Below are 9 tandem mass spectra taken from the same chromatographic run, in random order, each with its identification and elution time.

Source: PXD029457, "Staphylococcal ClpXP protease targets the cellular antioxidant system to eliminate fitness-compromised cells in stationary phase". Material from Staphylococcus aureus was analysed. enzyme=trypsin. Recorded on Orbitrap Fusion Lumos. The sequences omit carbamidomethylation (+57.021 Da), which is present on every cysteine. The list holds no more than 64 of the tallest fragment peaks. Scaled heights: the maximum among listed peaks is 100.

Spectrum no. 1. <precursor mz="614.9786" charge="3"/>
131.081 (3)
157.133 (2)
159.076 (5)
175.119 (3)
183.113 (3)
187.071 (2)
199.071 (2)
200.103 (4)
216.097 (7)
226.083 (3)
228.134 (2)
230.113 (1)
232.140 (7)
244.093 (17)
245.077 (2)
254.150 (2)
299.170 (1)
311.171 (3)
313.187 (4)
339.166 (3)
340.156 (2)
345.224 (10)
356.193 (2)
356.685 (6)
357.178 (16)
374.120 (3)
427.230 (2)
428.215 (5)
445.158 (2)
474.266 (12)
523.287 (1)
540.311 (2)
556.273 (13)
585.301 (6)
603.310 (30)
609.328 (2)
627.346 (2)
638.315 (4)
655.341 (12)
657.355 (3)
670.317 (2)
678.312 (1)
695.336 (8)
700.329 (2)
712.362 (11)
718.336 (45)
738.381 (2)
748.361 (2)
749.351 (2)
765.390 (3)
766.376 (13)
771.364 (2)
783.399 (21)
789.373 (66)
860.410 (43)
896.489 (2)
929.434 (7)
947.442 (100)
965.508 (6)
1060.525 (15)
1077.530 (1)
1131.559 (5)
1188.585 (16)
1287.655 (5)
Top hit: NEIAQVGAISAADEEIGR
Assignment confidence: 99%
Fragment assignments: int SA-28 131.081, int SA 159.076, y1 175.119, int AD 187.071, int AQ 200.103, a2 216.097, b2-18 226.083, int QV 228.134, int SAA 230.113, y2 232.140, b2 244.093, int DE 245.077, int AQV 299.170, int IAQ 313.187, b3-18 339.166, y3 345.224, int AQVG 356.193, b3 357.178, int DEE 374.120, b4 428.215, int ADEE 445.158, y4 474.266, b5 556.273, y5-18 585.301, y5 603.310, a6 627.346, b6-17 638.315, b6 655.341, b7-17 695.336, y6-18 700.329, b7 712.362, y6 718.336, b8-18 765.390, b8-17 766.376, y7-18 771.364, b8 783.399, y7 789.373, y8 860.410, b9 896.489, y9-18 929.434, y9 947.442, b10-18 965.508, y10 1060.525, y11 1131.559, y12 1188.585, y13 1287.655
Eluted at 63.6 min

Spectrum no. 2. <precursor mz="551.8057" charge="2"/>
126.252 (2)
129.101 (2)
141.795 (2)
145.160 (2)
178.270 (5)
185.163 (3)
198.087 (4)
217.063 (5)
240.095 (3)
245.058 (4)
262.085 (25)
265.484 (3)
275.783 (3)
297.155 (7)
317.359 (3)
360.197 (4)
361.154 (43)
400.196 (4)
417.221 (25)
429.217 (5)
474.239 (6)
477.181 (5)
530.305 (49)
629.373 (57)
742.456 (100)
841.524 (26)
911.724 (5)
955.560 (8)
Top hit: M[+15.9949]NVLVIGAGGR
Assignment confidence: 99%
Fragment assignments: b2-64 198.087, b2-17 245.058, b2 262.085, b3-64 297.155, y4 360.197, b3 361.154, y5-17 400.196, y5 417.221, b4 474.239, y6 530.305, y7 629.373, y8 742.456, y9 841.524, y10 955.560
Eluted at 37.3 min

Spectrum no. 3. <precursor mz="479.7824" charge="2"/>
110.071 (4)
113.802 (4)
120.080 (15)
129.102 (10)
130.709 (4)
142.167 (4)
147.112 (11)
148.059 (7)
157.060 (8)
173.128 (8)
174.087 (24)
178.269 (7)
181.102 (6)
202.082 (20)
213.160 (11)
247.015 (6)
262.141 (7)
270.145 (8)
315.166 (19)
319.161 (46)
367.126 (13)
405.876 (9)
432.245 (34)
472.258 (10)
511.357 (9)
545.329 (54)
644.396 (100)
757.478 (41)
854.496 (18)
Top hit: NSLVLIGDK
Assignment confidence: 99%
Fragment assignments: y1-18 129.102, y1 147.112, a2 174.087, b2 202.082, int LV 213.160, y2 262.141, b3 315.166, y3 319.161, y4 432.245, y5 545.329, y6 644.396, y7 757.478
Eluted at 38.7 min

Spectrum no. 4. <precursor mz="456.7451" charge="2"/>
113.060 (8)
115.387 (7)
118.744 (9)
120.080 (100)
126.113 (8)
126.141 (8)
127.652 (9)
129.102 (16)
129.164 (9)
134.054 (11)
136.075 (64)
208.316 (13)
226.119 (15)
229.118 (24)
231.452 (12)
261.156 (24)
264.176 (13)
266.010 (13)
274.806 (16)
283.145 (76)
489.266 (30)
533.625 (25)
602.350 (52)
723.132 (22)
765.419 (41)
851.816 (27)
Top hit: FYLDLNK
Assignment confidence: 98%
Fragment assignments: immonium F 120.080, y1-18 129.102, immonium Y 136.075, int LD 229.118, y2 261.156, a2 283.145, y4 489.266, y5 602.350, y6 765.419
Eluted at 50.6 min

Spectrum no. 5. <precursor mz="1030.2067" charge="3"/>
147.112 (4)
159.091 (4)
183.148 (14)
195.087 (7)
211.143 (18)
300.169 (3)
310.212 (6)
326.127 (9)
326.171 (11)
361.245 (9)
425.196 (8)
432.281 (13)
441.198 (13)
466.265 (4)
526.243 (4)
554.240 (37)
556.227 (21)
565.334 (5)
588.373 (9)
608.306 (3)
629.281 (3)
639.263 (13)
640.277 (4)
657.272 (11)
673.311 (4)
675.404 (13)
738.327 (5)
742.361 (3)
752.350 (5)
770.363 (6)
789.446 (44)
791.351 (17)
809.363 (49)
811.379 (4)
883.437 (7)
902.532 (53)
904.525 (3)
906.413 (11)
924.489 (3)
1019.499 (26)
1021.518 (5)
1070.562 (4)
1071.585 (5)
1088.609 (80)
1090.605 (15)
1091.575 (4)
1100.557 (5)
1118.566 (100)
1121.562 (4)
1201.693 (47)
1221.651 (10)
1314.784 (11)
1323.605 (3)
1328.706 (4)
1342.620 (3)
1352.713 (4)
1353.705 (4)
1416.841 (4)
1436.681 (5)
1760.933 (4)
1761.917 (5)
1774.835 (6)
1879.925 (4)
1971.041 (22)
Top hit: GHMVEPSAPLVPIDDDTLLWINSGVATLK
Assignment confidence: 99%
Fragment assignments: y1 147.112, immonium W 159.091, int PL-28 183.148, b2 195.087, int PL 211.143, int LW 300.169, int PLV 310.212, b3 326.127, int VEP 326.171, y3 361.245, b4 425.196, y4 432.281, int PIDD 441.198, int PSAPL 466.265, a5 526.243, b5 554.240, int PIDDD 556.227, int PSAPLV 565.334, y6 588.373, int PIDDDT 657.272, y7 675.404, b7 738.327, y8 789.446, b8-18 791.351, b8 809.363, y9 902.532, b9 906.413, b10 1019.499, y10-17 1071.585, y10 1088.609, b11-18 1100.557, b11 1118.566, y11 1201.693, y12 1314.784, b13 1328.706, b17 1774.835, y18 1971.041
Eluted at 123.5 min

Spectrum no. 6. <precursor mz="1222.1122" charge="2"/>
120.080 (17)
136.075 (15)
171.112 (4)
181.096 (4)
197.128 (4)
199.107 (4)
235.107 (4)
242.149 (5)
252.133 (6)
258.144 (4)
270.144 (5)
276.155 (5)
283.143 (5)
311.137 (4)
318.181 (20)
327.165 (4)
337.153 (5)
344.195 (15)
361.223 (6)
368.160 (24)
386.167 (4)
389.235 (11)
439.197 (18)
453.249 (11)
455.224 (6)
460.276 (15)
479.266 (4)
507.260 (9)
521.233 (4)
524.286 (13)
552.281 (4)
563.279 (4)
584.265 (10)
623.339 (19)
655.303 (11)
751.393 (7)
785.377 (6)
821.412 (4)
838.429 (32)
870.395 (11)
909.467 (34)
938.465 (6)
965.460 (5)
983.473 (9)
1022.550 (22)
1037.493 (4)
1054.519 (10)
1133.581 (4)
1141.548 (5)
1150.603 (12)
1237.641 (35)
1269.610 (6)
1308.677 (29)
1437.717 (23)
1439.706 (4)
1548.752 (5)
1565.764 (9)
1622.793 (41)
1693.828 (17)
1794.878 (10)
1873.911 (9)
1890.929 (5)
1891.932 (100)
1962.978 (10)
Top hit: LGFYAPTAGQEASQLASQYALEK
Assignment confidence: 99%
Fragment assignments: immonium F 120.080, immonium Y 136.075, b2 171.112, int PT-18 181.096, int PT 199.107, int YA 235.107, int QL 242.149, int APT-18 252.133, y2-18 258.144, int APT 270.144, y2 276.155, int FY-28 283.143, int FY 311.137, b3 318.181, int PTAG 327.165, int GFY 368.160, int AGQE 386.167, y3 389.235, int GFYA 439.197, int PTAGQ 455.224, y4 460.276, a5 524.286, b5 552.281, int PTAGQE 584.265, y5 623.339, y6 751.393, b8 821.412, y7 838.429, y8 909.467, y9 1022.550, y20-18^2 1054.519, y10-17 1133.581, y10 1150.603, y11 1237.641, y12 1308.677, y13 1437.717, y14-17 1548.752, y14 1565.764, y15 1622.793, y16 1693.828, y17 1794.878, y18-18 1873.911, y18 1891.932, y19 1962.978
Eluted at 107.8 min

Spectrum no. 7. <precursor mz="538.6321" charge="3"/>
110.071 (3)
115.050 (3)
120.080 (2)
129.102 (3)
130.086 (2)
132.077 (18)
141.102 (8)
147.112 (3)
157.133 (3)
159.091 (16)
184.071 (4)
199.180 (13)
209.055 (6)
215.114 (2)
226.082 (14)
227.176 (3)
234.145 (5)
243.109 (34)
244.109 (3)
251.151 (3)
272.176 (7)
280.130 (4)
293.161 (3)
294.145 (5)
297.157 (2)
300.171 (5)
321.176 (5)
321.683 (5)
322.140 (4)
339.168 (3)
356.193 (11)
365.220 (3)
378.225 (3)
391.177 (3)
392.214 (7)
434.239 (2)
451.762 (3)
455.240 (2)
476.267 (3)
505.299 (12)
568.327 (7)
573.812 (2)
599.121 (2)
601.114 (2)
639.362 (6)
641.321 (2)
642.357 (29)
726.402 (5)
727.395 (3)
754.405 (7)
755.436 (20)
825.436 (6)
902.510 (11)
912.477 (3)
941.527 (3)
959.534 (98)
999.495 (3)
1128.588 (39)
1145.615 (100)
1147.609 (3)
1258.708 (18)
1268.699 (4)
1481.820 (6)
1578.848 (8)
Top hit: NQIIWGFLHLASSK
Assignment confidence: 99%
Fragment assignments: immonium H 110.071, immonium F 120.080, y1-18 129.102, y1-17 130.086, y1 147.112, immonium W 159.091, int II-28 199.180, a2 215.114, b2-17 226.082, int II 227.176, y2 234.145, b2 243.109, int WG 244.109, int LH 251.151, int IW-28 272.176, int IW 300.171, y3 321.176, y6^2 321.683, b3-17 339.168, b3 356.193, y7^2 378.225, int WGF 391.177, y4 392.214, y8^2 451.762, int GFLH 455.240, y5 505.299, y6 642.357, y7 755.436, y8 902.510, y9-18 941.527, y9 959.534, y10-17 1128.588, y10 1145.615, y13-18 1481.820
Eluted at 106.8 min

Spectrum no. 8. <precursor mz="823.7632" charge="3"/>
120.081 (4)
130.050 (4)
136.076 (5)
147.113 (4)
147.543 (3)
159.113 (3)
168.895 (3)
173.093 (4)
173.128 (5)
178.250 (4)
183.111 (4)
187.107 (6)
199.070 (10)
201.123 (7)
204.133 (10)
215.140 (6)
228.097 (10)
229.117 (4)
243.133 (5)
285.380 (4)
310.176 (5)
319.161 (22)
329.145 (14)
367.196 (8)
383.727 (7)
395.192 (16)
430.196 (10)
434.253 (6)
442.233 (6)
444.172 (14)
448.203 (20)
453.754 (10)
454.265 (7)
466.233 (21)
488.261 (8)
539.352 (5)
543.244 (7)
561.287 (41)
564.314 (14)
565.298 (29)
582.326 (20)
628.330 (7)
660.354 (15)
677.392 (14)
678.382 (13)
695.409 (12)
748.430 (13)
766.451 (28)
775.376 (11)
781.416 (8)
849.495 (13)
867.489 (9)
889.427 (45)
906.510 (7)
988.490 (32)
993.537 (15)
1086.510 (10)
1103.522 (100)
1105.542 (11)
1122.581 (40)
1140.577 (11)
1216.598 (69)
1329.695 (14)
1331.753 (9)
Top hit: QPSVAVIATGSELLDVNDVLEDGK
Assignment confidence: 99%
Fragment assignments: y1 147.113, int AT 173.093, y2-17 187.107, int LD-28 201.123, y2 204.133, int EL-28 215.140, int LD 229.117, int EL 243.133, y3 319.161, int DVN 329.145, b4-17 395.192, y4-18 430.196, int DVND 444.172, y4 448.203, int PSVAV 454.265, b5-17 466.233, y5 561.287, b6-18 564.314, b6-17 565.298, b6 582.326, y6 660.354, b7-18 677.392, b7-17 678.382, b7 695.409, b8-18 748.430, b8 766.451, y7 775.376, b9-18 849.495, b9 867.489, y8 889.427, b10-18 906.510, y9 988.490, b11-18 993.537, y10-17 1086.510, y10 1103.522, y22^2 1122.581, b12 1140.577, y11 1216.598, y12 1329.695
Eluted at 121.9 min

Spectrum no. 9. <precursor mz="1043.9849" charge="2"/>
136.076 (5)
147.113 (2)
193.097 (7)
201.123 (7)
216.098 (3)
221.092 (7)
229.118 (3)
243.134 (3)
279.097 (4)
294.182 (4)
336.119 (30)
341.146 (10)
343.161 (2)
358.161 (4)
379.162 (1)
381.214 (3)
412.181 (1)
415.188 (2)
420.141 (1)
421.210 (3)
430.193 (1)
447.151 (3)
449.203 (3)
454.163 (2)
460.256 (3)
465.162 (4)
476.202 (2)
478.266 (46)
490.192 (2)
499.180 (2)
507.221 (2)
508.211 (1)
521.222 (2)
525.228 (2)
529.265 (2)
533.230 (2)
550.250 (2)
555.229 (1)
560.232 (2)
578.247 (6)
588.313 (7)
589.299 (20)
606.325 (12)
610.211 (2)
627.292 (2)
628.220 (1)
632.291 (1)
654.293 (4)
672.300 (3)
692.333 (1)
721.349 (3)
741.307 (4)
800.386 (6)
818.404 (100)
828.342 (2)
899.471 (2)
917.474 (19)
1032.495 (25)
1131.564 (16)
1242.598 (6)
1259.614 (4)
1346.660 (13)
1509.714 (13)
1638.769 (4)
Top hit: GYDIEYSQVDVPDQPSFK
Assignment confidence: 99%
Fragment assignments: immonium Y 136.076, y1 147.113, a2 193.097, int DI-28 201.123, int SQ 216.098, b2 221.092, int DI 229.118, int IE 243.134, int YD 279.097, y2 294.182, b3 336.119, int PDQ 341.146, int QVD 343.161, int DIE 358.161, int YSQ 379.162, y3 381.214, a4 421.210, int SQVD 430.193, b4 449.203, y4-18 460.256, y4 478.266, int YDIE 521.222, int PDQPS 525.228, a5 550.250, b5-18 560.232, b5 578.247, y5-18 588.313, y5-17 589.299, y5 606.325, int PDQPSF 672.300, y6 721.349, b6 741.307, y7-18 800.386, y7 818.404, b7 828.342, y8-18 899.471, y8 917.474, y9 1032.495, y10 1131.564, y11-17 1242.598, y11 1259.614, y12 1346.660, y13 1509.714, y14 1638.769
Eluted at 80.6 min